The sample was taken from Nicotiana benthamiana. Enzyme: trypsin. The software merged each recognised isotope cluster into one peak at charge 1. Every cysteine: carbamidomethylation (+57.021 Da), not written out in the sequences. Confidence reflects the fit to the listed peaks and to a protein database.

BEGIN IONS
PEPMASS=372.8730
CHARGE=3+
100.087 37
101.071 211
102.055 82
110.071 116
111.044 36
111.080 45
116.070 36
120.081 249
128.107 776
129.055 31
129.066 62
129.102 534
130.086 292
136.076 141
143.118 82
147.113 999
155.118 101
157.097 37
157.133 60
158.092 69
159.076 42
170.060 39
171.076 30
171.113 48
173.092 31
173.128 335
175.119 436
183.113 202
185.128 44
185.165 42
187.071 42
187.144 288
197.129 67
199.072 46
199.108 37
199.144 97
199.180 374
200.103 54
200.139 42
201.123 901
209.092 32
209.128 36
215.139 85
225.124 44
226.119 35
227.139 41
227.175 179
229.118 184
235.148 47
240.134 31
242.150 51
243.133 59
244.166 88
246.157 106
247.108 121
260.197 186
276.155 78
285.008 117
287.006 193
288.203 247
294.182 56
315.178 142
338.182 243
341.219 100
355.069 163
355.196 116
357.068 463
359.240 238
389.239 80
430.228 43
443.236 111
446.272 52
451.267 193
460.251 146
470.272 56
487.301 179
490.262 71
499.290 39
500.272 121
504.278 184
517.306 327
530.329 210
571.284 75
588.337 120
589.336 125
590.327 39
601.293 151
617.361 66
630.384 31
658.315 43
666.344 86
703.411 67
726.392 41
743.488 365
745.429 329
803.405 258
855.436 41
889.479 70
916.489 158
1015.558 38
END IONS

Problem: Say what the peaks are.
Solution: [(102.055, "immonium E"), (110.071, "immonium H"), (120.081, "immonium F"), (129.102, "y_1-H2O"), (130.086, "y_1-NH3"), (147.113, "y_1"), (173.128, "a_2"), (183.113, "b_2-H2O"), (201.123, "b_2"), (294.182, "y_2"), (451.267, "b_4"), (666.344, "y_5"), (803.405, "y_6"), (916.489, "y_7"), (1015.558, "y_8")]

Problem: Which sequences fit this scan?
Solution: TVLHKDEFK
Match probability: 0.99